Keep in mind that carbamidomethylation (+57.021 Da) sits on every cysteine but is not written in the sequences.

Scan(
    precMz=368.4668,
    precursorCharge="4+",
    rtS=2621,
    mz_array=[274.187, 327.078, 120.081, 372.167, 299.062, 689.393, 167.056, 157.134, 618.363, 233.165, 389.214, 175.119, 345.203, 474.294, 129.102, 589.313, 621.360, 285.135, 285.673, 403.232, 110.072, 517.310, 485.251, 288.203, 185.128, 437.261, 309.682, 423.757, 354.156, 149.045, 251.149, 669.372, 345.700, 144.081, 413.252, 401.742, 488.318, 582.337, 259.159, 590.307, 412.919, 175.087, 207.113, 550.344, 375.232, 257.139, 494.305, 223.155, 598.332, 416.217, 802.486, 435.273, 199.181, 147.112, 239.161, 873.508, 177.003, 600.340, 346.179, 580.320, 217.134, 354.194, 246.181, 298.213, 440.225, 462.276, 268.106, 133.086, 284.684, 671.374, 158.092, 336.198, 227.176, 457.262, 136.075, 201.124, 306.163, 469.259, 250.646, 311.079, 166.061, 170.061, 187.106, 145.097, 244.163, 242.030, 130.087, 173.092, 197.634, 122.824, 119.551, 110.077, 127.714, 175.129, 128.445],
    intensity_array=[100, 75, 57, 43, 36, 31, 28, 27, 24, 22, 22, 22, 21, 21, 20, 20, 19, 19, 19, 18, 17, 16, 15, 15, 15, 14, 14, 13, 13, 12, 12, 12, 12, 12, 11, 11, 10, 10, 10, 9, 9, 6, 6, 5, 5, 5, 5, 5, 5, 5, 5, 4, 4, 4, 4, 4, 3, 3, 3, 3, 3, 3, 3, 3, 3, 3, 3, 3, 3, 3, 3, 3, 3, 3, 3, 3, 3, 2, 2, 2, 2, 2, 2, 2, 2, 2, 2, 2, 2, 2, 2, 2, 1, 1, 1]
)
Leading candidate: SFHILAIATKDVR
Probability correct: 99%
Mods: none
Calculated mass: 1469.8354 Da
Mass error: +1.8 ppm
Share of listed intensity explained: 56%
Neutral mass: 1469.838 Da
Stretches of unproven order: S1-F2
Assigned peaks: 175.119 = y1; 274.187 = y2; 389.214 = y3; 517.310 = y4; 259.159 = y4++; 618.363 = y5; 309.682 = y5++; 689.393 = y6; 345.203 = y6++; 802.486 = y7; 401.742 = y7++; 873.508 = y8; 437.261 = y8++; 550.344 = y10++; 412.919 = y11+++; 372.167 = b3; 485.251 = b4; 598.332 = b5; 669.372 = b6; 158.092 = y1-NH3; 250.646 = y4-NH3++; 600.340 = y5-H2O; 336.198 = y6-H2O++; 354.156 = b3-H2O; 580.320 = b5-H2O; 207.113 = a2; 145.097 = int. AT-CO; 157.134 = int. LA-CO; 173.092 = int. AT; 185.128 = int. LA; 199.181 = int. IL-CO; 223.155 = int. HI-CO; 227.176 = int. IL; 251.149 = int. HI; 257.139 = int. FH-CO; 285.135 = int. FH; 298.213 = int. ILA; 416.217 = int. ATKD; 435.273 = int. HILA; 110.072 = H immonium; 120.081 = F immonium; 413.252 = y11+++ isotope

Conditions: The material is from Homo sapiens. Protein cleavage by trypsin. These are HCD spectra.